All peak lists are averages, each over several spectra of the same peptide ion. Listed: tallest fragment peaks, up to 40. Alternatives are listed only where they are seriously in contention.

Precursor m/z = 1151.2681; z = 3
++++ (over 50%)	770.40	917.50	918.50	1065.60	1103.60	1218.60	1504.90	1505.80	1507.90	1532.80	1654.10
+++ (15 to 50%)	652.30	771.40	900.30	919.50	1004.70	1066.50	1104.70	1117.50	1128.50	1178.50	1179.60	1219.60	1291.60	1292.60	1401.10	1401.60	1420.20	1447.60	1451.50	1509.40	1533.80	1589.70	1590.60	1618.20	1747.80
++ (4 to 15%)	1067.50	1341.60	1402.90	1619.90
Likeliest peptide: Q(pyro)FRELLFSVDNSISQSIGGVILFHETLYQK
Match probability: 99%
Next best: -
PTMs: cyclisation to pyroglutamate on Q1; Molecular formula: C159H243N39O47; Calculated monoisotopic mass: 3450.7824 Da; Protein match: Fructose-bisphosphate aldolase B (Aldob, P00884); Residues: 58-87
Assignments:
652.30  y5
770.40  b6
771.40  b6 isotope
917.50  b7
1065.60  y8
1066.50  y8 isotope
1103.60  b9
1104.70  b9 isotope
1117.50  y20++
1128.50  b21-H2O++
1178.50  y9
1179.60  y9 isotope
1218.60  b10
1219.60  b10 isotope
1291.60  y10
1292.60  y10 isotope
1341.60  y24++
1401.10  b25++
1401.60  b12-H2O
1451.50  b26++
1504.90  y13
1505.80  y13 isotope
1507.90  b27++
1532.80  b13
1533.80  b13 isotope
1589.70  b28++
1619.90  b14
1747.80  b15

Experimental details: The biological source of the sample is Rattus norvegicus. Fragmentation was carried out by CID. Fragment m/z values are accurate only to about 0.5.